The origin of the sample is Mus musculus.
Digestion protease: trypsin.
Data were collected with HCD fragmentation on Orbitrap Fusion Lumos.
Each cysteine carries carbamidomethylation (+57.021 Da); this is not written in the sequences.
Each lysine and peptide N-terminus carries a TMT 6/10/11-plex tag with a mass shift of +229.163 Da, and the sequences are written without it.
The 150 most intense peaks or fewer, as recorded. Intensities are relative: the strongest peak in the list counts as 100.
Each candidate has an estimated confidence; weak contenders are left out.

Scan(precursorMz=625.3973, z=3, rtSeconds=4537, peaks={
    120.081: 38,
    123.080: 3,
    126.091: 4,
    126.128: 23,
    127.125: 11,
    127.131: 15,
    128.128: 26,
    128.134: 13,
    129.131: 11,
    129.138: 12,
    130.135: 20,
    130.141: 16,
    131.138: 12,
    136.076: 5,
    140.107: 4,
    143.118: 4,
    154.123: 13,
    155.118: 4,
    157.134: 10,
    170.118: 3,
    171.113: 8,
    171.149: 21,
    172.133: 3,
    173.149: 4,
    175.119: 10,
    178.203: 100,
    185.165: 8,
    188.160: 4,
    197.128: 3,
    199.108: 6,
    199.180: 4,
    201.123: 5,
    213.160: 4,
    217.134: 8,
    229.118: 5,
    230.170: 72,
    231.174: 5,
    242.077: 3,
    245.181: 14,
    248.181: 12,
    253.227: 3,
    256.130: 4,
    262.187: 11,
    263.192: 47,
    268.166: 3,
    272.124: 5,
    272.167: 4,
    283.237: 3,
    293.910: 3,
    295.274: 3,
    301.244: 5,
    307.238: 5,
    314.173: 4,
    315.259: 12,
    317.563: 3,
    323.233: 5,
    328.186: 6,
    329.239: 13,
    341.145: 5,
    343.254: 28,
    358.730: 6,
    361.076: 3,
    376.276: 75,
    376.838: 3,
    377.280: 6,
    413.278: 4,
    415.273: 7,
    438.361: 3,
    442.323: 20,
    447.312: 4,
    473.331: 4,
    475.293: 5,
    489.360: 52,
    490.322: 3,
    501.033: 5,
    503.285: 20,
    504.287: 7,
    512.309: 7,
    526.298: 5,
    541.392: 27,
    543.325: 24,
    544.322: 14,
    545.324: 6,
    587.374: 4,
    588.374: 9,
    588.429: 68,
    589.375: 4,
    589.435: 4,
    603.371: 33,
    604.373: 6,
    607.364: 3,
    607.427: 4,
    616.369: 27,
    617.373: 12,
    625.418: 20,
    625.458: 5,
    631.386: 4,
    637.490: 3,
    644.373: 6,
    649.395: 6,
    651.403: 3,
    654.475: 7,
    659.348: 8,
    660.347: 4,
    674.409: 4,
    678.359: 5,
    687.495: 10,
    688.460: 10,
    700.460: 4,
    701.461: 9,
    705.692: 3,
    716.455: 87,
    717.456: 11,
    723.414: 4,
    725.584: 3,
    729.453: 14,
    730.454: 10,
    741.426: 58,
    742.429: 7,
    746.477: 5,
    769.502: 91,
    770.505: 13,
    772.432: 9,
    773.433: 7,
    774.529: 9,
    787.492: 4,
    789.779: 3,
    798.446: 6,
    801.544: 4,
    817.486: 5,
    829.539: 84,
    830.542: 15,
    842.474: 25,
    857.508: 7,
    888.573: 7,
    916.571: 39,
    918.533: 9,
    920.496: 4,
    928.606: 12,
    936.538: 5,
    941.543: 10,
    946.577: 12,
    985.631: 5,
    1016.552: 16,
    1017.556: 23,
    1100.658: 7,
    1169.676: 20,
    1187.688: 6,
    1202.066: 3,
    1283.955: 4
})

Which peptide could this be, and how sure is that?
#1 LPYLLVGDSVVLK | firm

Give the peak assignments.
m/z 376.276: y_1
m/z 489.360: y_2
m/z 245.181: y_2^2+
m/z 588.429: y_3
m/z 687.495: y_4
m/z 774.529: y_5
m/z 946.577: y_7
m/z 343.254: b_1
m/z 603.371: b_3
m/z 716.455: b_4
m/z 829.539: b_5
m/z 928.606: b_6
m/z 985.631: b_7
m/z 1100.658: b_8
m/z 1187.688: b_9
m/z 1169.676: b_9-H2O
m/z 315.259: a_1
m/z 688.460: a_4
m/z 801.544: a_5
m/z 272.124: internal VGD
m/z 136.076: imm. Y
m/z 230.170: cleaved tag
m/z 126.128: reporter ion
m/z 127.125: reporter ion
m/z 127.131: reporter ion
m/z 128.128: reporter ion
m/z 128.134: reporter ion
m/z 129.131: reporter ion
m/z 129.138: reporter ion
m/z 130.135: reporter ion
m/z 130.141: reporter ion
m/z 131.138: reporter ion
m/z 231.174: cleaved tag isotope
m/z 377.280: y_1 isotope
m/z 589.435: y_3 isotope
m/z 604.373: b_3 isotope
m/z 717.456: b_4 isotope
m/z 830.542: b_5 isotope

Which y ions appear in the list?
y1, y2, y3, y4, y5 and y7.

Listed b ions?
b1, b3, b4, b5, b6, b7, b8 and b9.

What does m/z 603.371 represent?
Assignment for m/z 603.371: b_3, i.e. the first 3 residues (LPY), charge 1+.